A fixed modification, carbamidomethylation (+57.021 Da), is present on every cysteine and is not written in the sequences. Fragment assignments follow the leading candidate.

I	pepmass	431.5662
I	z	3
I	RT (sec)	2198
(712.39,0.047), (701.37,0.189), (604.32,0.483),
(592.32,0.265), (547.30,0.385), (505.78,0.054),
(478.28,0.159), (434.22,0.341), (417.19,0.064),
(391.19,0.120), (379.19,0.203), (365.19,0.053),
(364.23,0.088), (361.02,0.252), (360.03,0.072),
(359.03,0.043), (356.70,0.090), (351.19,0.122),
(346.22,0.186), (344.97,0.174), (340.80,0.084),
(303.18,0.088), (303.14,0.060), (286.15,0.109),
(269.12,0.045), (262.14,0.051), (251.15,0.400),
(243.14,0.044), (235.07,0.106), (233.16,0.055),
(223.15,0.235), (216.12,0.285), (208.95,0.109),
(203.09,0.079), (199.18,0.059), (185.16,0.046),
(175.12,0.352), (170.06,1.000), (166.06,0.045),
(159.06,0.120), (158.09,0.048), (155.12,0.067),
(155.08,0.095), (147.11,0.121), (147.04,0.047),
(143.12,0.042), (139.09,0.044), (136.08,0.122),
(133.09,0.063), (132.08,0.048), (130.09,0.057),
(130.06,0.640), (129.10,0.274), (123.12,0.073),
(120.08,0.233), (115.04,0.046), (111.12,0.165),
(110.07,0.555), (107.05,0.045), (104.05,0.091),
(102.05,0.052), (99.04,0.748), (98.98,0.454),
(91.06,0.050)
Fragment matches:
y1	175.12
y2	303.18
y3	434.22
y4	547.30
y5	604.32
y6	701.37
y6²⁺	351.19
b2	251.15
b3	364.23
b4	478.28
b5	592.32
y1-NH3	158.09
y2-NH3	286.15
y3-NH3	417.19
b3-H2O	346.22
b7-NH3²⁺	365.19
a2	223.15
Imm-M	104.05
Imm-H	110.07
Rank 1: HLLNNPGLMQR
How sure: very high, 99%
Formula: C55H93N19O15S
Monoisotopic mass: 1291.6819 Da
Precursor mass error: -4.0 ppm
Intensity explained: 39%
Bond coverage: 9 of 10
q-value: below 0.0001
Protein's organism: Nitrospira moscoviensis
Observed mass: 1291.677 Da
Residues the ladder does not order: H1-L2

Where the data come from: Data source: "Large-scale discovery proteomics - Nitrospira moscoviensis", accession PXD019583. The sample derives from Nitrospira moscoviensis. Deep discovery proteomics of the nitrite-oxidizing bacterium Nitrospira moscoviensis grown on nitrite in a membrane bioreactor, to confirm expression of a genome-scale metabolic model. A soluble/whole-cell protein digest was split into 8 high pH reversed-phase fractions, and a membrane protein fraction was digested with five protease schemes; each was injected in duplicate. Experimental condition: run type: fraction series; strain: M-1; genome: NZ_CP011801.1; material: cells; medium: NOB mineral salts medium with nitrite; setting: membrane bioreactor, steady state; extract: soluble protein fraction, high pH reversed-phase fractionated; fraction: high pH fraction 6. The enzyme used for digestion was trypsin. Instrument for these spectra: Q Exactive.